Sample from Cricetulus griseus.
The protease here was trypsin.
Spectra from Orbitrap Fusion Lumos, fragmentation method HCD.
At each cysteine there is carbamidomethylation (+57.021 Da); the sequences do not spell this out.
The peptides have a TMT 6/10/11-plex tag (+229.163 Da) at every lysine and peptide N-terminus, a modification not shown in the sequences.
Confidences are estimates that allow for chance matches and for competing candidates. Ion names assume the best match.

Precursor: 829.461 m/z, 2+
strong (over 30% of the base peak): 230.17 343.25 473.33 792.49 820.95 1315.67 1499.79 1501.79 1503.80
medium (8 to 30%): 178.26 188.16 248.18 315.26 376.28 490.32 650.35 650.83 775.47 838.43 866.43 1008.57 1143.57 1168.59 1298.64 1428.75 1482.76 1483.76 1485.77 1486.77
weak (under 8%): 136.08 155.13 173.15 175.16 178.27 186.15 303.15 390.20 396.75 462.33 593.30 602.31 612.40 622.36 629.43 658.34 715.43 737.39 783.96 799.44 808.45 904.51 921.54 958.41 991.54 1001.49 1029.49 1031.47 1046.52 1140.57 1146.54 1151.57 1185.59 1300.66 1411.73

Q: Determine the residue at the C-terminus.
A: Residue: lysine (K).

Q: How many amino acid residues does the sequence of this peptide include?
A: The peptide has 9 residues.

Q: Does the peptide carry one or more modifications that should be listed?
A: Nope.

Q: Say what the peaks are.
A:
  376.28 y1+ +K
  473.33 y2+ +P
  629.43 y3+ +R
  1315.67 y8+
  658.34 y8++
  343.25 b1+ +L
  490.32 b2+ +F
  1029.49 b6+
  1185.59 b7+ +R
  593.30 b7++
  612.40 y3-NH3+
  1151.57 y7-NH3+
  1298.64 y8-NH3+
  315.26 a1+
  462.33 a2+
  1001.49 a6+
  820.95 prec-NH3++
  136.08 imm(Y)
  230.17 whole tag

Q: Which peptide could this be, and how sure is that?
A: LFYTCDRPK, probability 95%

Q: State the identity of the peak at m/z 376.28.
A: m/z 376.28 is identified as y1+, representing the last residue (K), charge 1+.